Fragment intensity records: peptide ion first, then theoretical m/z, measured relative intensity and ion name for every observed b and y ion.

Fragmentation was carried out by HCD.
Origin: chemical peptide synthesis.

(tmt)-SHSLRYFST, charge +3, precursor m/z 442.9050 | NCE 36
120.066	51	y1
207.098	7	y2
227.634	24	b2(2+)
271.150	13	b3(2+)
317.202	30	b1
327.692	2	b4(2+)
405.743	100	b5(2+)
454.261	25	b2
487.274	29	b6(2+)
541.293	19	b3
560.809	15	b7(2+)
604.325	5	b8(2+)
654.377	11	b4
673.330	7	y5
786.414	10	y6
873.446	19	y7
973.542	2	b6

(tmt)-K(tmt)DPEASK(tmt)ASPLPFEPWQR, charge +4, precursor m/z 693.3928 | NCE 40
175.119	22	y1
245.132	6	y3(2+)
294.218	4	b1(2+)
303.178	2	y2
351.731	100	b2(2+)
464.779	4	b4(2+)
481.964	2	b7(3+)
489.257	2	y3
500.297	2	b5(2+)
505.643	5	b8(3+)
534.654	10	b9(3+)
543.813	2	b6(2+)
567.005	2	b10(3+)
586.310	33	y4
587.428	2	b1
604.699	6	b11(3+)
702.455	12	b2
715.352	4	y5
757.961	3	b8(2+)
801.477	6	b9(2+)
862.421	6	y6
886.488	1	y13(2+)
906.545	3	b11(2+)
922.007	1	y14(2+)
959.473	22	y7
1035.055	3	y16(2+)
1072.557	2	y8
1086.620	1	b6
1169.610	7	y9
1256.642	3	y10
1327.679	2	y11

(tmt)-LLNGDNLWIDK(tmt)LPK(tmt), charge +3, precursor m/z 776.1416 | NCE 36
343.254	33	b1
376.276	12	y1
456.338	18	b2
472.339	100	y4(2+)
473.328	100	y2
529.852	11	y5(2+)
570.381	10	b3
586.413	27	y3
627.403	4	b4
679.434	13	y7(2+)
735.976	5	y8(2+)
742.430	31	b5
792.997	19	y9(2+)
850.511	2	y10(2+)
856.473	25	b6
871.006	29	b11(2+)
879.022	8	y11(2+)
927.548	31	b12(2+)
936.043	14	y12(2+)
943.670	12	y4
969.557	28	b7
976.074	1	b13(2+)
992.585	16	y13(2+)
1058.697	16	y5
1155.636	12	b8
1171.781	11	y6
1268.720	6	b9
1357.861	6	y7
1383.747	25	b10
1700.015	2	y10

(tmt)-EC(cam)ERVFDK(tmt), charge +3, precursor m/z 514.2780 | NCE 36
319.689	4	y3(2+)
359.213	16	b1
376.276	100	y1
402.697	28	b4(2+)
447.274	18	y5(2+)
452.231	3	b5(2+)
491.303	43	y2
519.243	19	b2
525.766	5	b6(2+)
583.279	60	b7(2+)
591.811	17	y7(2+)
638.371	47	y3
648.286	17	b3
737.440	19	y4
1165.551	4	b7

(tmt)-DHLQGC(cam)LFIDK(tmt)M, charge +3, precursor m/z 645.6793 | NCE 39
241.632	11	b2(2+)
298.174	8	b3(2+)
345.197	28	b1
362.203	53	b4(2+)
390.714	49	b5(2+)
470.729	32	b6(2+)
482.256	100	b2
507.316	61	y2
527.271	4	b7(2+)
595.340	45	b3
622.343	43	y3
723.399	11	b4
735.427	30	y4
780.420	10	b5
882.496	18	y5
940.451	6	b6
995.580	4	y6
1053.535	2	b7
1212.632	1	y8

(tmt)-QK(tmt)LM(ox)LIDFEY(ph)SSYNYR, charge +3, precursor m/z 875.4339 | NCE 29
175.119	15	y1
338.182	10	y2
358.247	7	b2(2+)
414.789	10	b3(2+)
452.225	7	y3
488.307	27	b4(2+)
544.849	36	b5(2+)
581.216	2	y8(2+)
601.391	57	b6(2+)
615.289	7	y4
654.750	3	y9(2+)
658.904	100	b7(2+)
702.321	5	y5
732.438	16	b8(2+)
789.353	9	y6
796.960	21	b9(2+)
918.475	8	b10(2+)
961.991	3	b11(2+)
1005.507	2	b12(2+)
1032.382	10	y7
1134.036	2	y15(2+)
1161.425	4	y8
1308.493	17	y9
1536.604	2	y11

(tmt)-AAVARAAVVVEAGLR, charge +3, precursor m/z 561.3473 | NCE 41
175.119	100	y1
288.203	5	y2
301.207	13	b1
345.224	43	y3
349.729	33	b5(2+)
372.244	20	b2
385.248	2	b6(2+)
416.262	66	y4
420.766	7	b7(2+)
470.301	23	b8(2+)
471.313	70	b3
519.835	44	b9(2+)
542.350	21	b4
545.304	26	y5
569.369	36	b10(2+)
570.846	4	y11(2+)
633.890	70	b11(2+)
644.373	37	y6
655.899	7	y13(2+)
669.409	25	b12(2+)
691.417	10	y14(2+)
697.919	40	b13(2+)
743.441	36	y7
754.462	11	b14(2+)
842.509	17	y8
913.547	14	y9
939.594	3	b8
984.584	18	y10
1038.662	4	b9

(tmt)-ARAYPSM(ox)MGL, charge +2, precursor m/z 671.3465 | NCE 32
132.102	10	y1
189.123	35	y2
301.207	5	b1
320.164	29	y3
394.734	7	b5(2+)
438.250	25	b6(2+)
457.308	11	b2
467.199	9	y4
511.768	100	b7(2+)
528.346	11	b3
577.288	80	b8(2+)
605.799	99	b9(2+)
651.284	31	y6
691.409	46	b4
875.494	21	b6
1022.529	26	b7

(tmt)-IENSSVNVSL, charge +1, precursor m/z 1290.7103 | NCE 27
343.254	13	b1
472.297	19	b2
586.340	14	b3
673.372	20	b4
760.404	32	b5
859.472	57	b6
948.463	2	y9
973.515	67	b7
1072.584	100	b8
1159.616	37	b9